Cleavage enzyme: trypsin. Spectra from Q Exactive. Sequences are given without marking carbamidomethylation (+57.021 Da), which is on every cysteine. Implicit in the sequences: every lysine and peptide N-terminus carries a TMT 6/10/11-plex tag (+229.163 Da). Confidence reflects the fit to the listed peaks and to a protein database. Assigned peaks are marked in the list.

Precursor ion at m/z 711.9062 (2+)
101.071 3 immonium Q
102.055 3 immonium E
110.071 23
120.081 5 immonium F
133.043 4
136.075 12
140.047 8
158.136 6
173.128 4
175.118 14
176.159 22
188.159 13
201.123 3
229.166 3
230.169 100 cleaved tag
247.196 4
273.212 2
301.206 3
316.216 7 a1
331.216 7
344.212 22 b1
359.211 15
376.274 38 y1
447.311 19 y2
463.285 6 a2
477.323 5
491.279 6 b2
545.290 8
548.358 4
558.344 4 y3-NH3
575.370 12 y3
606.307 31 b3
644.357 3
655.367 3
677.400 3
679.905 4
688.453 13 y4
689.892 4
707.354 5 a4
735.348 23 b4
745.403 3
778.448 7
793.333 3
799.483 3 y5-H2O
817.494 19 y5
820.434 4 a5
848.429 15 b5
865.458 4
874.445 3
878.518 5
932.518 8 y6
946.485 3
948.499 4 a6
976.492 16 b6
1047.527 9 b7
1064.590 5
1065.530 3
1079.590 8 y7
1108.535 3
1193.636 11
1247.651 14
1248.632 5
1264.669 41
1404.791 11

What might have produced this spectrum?
1. NFDELQAK [99%]

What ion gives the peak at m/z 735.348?
You are looking at b4 at m/z 735.348, which corresponds to the first 4 residues (NFDE), charge 1+.

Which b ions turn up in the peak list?
b1, b2, b3, b4, b5, b6 and b7.

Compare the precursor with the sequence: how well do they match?
The theoretical value, m/z 711.9033, yields a relative error of +4.1 ppm.

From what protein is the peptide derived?
Uncharacterized protein (NEMVEDRAFT_v1g207295, A7S5X4), residues 253 to 260.